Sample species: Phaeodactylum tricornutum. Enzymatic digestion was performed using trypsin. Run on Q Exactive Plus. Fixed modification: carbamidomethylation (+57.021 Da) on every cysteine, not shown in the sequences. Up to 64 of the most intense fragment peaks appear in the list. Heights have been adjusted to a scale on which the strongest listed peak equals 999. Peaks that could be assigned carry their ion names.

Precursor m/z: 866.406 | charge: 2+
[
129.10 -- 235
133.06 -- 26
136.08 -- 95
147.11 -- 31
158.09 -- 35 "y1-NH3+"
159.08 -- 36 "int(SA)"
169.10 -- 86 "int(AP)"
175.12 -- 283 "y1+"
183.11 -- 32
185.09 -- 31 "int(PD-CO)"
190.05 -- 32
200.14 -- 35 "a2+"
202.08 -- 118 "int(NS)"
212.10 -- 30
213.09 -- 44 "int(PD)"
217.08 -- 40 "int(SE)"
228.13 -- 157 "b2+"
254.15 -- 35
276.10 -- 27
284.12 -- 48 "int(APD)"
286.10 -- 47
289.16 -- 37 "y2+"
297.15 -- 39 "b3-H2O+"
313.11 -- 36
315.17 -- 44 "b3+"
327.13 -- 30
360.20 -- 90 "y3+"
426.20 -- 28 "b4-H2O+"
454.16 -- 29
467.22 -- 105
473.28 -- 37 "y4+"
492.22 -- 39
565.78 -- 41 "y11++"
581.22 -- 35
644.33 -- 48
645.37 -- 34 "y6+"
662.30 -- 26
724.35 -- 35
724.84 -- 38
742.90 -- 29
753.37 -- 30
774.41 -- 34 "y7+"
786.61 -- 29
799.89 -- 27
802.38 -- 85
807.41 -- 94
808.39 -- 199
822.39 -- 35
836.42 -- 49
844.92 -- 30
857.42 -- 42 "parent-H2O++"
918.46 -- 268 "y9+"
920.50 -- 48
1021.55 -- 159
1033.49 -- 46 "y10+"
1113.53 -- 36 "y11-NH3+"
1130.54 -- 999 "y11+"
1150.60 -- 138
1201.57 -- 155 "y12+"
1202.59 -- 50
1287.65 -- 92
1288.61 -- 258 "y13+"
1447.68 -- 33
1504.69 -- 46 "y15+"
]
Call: LNSESAPDGSEATLANR
Estimated confidence: probable
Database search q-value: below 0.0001 | Measured neutral mass: 1730.797 Da | Order not fixed by the main ion series: L1-N2, G9-S10, A12-T13